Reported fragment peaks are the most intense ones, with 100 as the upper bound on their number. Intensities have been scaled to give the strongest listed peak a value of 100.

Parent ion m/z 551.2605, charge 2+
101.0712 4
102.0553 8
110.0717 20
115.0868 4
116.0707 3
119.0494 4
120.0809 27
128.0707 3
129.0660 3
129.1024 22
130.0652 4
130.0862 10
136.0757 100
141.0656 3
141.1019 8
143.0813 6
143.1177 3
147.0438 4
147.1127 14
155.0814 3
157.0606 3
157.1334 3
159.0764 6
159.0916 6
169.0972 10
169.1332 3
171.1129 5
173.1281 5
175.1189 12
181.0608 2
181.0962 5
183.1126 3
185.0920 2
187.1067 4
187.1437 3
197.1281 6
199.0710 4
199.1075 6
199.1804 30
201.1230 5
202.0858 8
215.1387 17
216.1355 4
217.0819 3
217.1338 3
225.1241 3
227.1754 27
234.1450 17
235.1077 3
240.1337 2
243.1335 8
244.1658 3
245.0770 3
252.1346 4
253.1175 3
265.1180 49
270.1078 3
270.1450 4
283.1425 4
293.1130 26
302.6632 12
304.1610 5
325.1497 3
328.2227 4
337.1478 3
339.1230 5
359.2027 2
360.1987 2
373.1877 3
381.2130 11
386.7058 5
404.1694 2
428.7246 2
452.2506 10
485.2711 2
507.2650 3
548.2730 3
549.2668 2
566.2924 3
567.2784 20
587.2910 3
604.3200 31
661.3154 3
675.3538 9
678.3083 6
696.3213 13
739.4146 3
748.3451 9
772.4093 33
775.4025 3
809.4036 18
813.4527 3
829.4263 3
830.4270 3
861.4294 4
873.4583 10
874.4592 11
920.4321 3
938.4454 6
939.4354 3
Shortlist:
- YEIEN[Deamidated]AFSK: 98%
Elemental formula: C50H72N10O18; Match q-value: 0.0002; Neutral mass: 1100.506 Da; Order not shown by the fragments: none
Identified fragments:
- imm. Y, 136.0757
- a(2), 265.1180
- imm. F, 120.0809
- b(2), 293.1130
- y(1)-H2O, 129.1024
- y(5), 567.2784
- y(7), 809.4036
- y(2), 234.1450
- y(1), 147.1127
- y(6), 696.3213
- y(3), 381.2130
- y(4), 452.2506
- y(1)-NH3, 130.0862
- imm. E, 102.0553
- y(6)-H2O, 678.3083
- y(8), 938.4454
- y(2)-H2O, 216.1355
- y(8)-H2O, 920.4321
- y(5)-H2O, 549.2668

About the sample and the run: Organism(s): Drosophila melanogaster. Enzyme used for proteolysis: trypsin. Fragmentation: HCD; instrument: Q Exactive.